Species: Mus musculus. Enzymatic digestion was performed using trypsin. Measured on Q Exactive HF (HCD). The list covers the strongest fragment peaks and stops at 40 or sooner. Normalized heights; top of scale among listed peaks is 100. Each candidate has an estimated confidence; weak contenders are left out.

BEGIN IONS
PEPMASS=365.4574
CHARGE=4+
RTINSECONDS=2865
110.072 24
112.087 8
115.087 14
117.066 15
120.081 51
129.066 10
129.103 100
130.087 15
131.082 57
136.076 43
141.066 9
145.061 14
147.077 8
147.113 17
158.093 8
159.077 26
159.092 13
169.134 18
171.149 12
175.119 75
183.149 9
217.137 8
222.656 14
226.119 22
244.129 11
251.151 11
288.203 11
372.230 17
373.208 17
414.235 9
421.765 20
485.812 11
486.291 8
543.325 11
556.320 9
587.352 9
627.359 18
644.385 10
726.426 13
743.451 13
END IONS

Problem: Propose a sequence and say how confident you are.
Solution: GSSAADKVVAEIRR - 0.99

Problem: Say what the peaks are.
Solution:
112.087	immonium R-NH3
117.066	a2
145.061	b2
158.093	y1-NH3
175.119	y1
222.656	y3++
372.230	y6++
414.235	internal ADKV
421.765	y7++
485.812	y8++
543.325	y9++
556.320	y4-NH3
627.359	y5-NH3
644.385	y5
726.426	y6-NH3
743.451	y6

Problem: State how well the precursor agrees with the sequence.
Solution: The mass error is +3.7 ppm, as the calculated m/z is 365.4560.

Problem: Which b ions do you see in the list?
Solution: b2.